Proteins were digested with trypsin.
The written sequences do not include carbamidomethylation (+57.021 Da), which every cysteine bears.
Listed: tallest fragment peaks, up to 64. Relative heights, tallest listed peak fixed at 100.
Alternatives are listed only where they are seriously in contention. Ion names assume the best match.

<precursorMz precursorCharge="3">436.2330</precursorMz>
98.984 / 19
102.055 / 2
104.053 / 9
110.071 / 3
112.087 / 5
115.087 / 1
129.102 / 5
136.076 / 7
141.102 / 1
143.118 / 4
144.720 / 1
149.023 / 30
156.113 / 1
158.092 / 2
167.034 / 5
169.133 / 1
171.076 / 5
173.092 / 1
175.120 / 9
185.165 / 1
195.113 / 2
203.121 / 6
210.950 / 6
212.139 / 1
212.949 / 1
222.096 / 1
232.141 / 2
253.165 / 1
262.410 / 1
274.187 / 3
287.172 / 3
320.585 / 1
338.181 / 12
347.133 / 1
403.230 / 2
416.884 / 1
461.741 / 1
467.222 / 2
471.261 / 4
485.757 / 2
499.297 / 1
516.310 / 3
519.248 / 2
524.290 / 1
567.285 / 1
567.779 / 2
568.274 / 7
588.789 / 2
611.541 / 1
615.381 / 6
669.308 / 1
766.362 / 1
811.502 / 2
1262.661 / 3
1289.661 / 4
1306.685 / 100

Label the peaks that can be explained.
1306.69 → precursor
338.18 → y2
175.12 → y1
136.08 → Y immonium
568.27 → y4
112.09 → R-NH3 immonium
588.79 → y9-NH3^2+
102.06 → E immonium
519.25 → y8^2+
158.09 → y1-NH3
467.22 → y3
766.36 → y6
253.17 → b2-NH3
669.31 → y5
461.74 → y7^2+
524.29 → b4-NH3

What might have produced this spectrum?
1. LRDRPTTEYR, probability 99%

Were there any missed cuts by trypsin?
1 missed, following R2.